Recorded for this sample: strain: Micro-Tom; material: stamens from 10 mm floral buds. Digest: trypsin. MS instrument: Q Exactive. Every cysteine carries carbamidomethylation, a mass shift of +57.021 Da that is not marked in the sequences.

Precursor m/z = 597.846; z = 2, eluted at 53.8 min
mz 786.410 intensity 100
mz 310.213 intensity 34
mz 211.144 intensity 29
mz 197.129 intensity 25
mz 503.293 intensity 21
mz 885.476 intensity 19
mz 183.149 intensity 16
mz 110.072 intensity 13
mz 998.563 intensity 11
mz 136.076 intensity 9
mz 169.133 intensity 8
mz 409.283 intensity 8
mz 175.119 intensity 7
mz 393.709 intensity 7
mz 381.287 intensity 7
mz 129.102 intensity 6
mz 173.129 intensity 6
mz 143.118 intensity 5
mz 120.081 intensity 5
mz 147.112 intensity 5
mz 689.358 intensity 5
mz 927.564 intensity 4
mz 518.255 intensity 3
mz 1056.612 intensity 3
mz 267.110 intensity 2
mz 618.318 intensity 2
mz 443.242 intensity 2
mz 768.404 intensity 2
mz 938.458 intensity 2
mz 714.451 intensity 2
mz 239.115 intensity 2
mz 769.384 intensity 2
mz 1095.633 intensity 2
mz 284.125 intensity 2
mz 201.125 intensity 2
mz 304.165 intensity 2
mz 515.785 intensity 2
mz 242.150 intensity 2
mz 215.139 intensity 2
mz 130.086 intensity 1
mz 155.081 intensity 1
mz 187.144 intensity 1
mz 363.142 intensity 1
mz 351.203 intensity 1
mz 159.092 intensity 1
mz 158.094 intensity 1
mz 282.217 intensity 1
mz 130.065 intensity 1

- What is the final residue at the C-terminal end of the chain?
  Residue: arginine (R).

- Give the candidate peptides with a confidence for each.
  {"VPIVPADGAISR": "99%"}

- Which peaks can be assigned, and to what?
  158.094 [y1-NH3], 169.133 [a2], 173.129 [int(IS-CO)], 175.119 [y1], 183.149 [int(PI-CO)], 197.129 [b2], 201.125 [int(IS)], 211.144 [int(PI)], 242.150 [int(GAI)], 282.217 [a3], 284.125 [int(PAD)], 310.213 [b3], 381.287 [a4], 393.709 [y8^2+], 409.283 [b4], 443.242 [y9^2+], 503.293 [y5], 618.318 [y6], 689.358 [y7], 768.404 [y8-H2O], 769.384 [y8-NH3], 786.410 [y8], 885.476 [y9], 998.563 [y10]

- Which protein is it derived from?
  Pyrrolidone-carboxylate peptidase (LOC101258789, A0A3Q7EPA5), residues 126 to 137.

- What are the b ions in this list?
  b2, b3 and b4.